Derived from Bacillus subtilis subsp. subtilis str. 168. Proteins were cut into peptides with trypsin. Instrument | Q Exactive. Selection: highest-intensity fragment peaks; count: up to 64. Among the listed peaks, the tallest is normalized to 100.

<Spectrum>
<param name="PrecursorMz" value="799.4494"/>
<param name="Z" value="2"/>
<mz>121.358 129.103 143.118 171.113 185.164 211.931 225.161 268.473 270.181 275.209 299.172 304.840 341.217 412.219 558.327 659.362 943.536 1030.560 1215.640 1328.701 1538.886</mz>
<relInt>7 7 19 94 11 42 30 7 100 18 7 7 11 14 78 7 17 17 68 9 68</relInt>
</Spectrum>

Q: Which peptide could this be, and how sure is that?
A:
1. VAVIGQSGNLTPADKK - 0.99

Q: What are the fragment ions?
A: y1-H2O = 129.10, a2 = 143.12, b2 = 171.11, b3 = 270.18, y2 = 275.21, internal IGQ = 299.17, internal AVIG = 341.22, internal PADK = 412.22, y5 = 558.33, y6 = 659.36, y9 = 943.54, y10 = 1030.56, y12 = 1215.64, y13 = 1328.70